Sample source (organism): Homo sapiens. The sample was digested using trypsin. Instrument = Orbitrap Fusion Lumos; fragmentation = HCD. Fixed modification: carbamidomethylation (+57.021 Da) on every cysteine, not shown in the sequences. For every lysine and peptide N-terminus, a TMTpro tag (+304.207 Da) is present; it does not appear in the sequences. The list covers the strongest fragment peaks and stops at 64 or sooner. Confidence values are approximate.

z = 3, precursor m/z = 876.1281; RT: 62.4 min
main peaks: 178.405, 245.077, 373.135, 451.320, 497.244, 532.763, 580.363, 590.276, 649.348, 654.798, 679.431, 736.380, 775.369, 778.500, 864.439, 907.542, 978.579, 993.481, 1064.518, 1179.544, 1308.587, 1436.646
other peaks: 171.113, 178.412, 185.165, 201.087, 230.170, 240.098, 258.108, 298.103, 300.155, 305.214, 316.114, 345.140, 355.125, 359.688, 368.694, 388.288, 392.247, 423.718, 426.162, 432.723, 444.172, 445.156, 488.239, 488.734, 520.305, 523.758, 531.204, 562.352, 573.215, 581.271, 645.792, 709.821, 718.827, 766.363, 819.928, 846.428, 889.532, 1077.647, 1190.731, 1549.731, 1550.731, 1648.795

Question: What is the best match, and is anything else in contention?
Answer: SQESQEADEQLVAEVVEK - firm, 99%

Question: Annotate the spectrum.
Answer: {"y3": 679.431, "y2": 580.363, "y1": 451.320, "b7": 1064.518, "b6": 993.481, "y6": 978.579, "b5": 864.439, "b3": 649.348, "y4": 778.500, "b8": 1179.544, "b9": 1308.587, "y5": 907.542, "b4": 736.380, "b10": 1436.646, "DE internal": 245.077, "DEQ internal": 373.135, "y7": 1077.647, "EAD internal": 316.114, "QE internal": 258.108, "QEAD internal": 444.172, "b2": 520.305, "b11 isotope": 1550.731, "VAE internal": 300.155, "QE-18 internal": 240.098, "y2-18": 562.352, "EA internal": 201.087, "b11": 1549.731, "whole tag": 305.214, "b1": 392.247, "DEQ-18 internal": 355.125, "b5-18": 846.428, "y8": 1190.731, "EADE internal": 445.156, "y5-18": 889.532, "EAD-18 internal": 298.103, "QES internal": 345.140, "b12": 1648.795, "VA internal": 171.113}

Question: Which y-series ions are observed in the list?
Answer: y1, y2, y3, y4, y5, y6, y7 and y8.

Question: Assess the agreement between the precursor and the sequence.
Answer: Theory gives m/z 876.1283; the error is then -0.2 ppm.

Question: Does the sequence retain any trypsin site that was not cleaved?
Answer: No.